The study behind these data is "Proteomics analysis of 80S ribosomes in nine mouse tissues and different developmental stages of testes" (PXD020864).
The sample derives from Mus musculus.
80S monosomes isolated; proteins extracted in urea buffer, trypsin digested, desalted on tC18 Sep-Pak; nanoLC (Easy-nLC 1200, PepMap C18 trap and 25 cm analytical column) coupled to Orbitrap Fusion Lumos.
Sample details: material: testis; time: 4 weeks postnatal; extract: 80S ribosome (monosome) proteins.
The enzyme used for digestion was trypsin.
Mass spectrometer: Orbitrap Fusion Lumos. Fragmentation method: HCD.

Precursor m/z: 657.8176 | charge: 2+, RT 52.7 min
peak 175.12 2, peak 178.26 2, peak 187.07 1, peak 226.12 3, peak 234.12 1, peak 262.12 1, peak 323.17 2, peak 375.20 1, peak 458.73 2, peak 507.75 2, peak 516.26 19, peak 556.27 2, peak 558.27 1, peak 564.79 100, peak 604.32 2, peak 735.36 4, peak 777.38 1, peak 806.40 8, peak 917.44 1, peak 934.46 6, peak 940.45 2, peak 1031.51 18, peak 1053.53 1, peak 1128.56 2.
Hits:
- ADPPQAMNALMR	very high, 99%
PTMs: none | Formula: C54H91N17O17S2 | Explained intensity: 93% | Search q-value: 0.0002 | From protein: Interleukin enhancer-binding factor 3 (Ilf3, Q9Z1X4) | Position in protein: 397-408 | Precursor neutral mass: 1313.621 Da | Residues the ladder does not order: A1-D2, N8-M11
Labelled peaks: 175.12 is y1 | 187.07 is b2 | 226.12 is internal PQ | 323.17 is internal PPQ | 507.75 is y9-NH3 2+ | 516.26 is y9 2+ | 556.27 is y10-NH3 2+ | 564.79 is y10 2+ | 604.32 is y5 | 735.36 is y6 | 806.40 is y7 | 917.44 is y8-NH3 | 934.46 is y8 | 1031.51 is y9 | 1128.56 is y10